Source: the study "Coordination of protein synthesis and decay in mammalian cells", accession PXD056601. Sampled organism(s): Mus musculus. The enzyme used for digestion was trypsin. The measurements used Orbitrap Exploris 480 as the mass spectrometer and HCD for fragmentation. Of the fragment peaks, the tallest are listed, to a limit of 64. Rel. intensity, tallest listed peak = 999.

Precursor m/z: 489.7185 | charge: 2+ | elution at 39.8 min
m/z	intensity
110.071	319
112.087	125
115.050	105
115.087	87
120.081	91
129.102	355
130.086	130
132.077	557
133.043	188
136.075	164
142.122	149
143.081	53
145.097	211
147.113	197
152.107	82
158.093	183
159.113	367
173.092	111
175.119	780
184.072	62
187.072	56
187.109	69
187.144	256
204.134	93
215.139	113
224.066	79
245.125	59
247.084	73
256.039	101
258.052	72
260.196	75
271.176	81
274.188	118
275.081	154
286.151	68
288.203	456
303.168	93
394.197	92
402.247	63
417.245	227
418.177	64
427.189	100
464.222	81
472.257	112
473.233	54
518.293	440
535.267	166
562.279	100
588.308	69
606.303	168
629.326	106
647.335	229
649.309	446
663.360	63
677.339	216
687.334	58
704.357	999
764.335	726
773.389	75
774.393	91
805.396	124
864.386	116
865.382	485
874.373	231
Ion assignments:
- y6, 704.357
- y1, 175.119
- y2, 288.203
- y4, 518.293
- y5, 647.335
- y3, 417.245
- C(cam) immonium, 133.043
- y1-NH3, 158.093
- b2, 275.081
- R-NH3 immonium, 112.087
- y7, 864.386
- y5-H2O, 629.326
- y2-NH3, 271.176
- a2, 247.084
- b2-NH3, 258.052
- y6-NH3, 687.334
Match: NC[Carbamidomethyl]GETELR (confidence 99%)
Modifications: carbamidomethylation on C2
Matched intensity: 36%
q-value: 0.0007
Taxon: Mus musculus
Measured neutral mass: 977.422 Da
Specificity: one end was not made by the enzyme
Residues the ladder does not order: none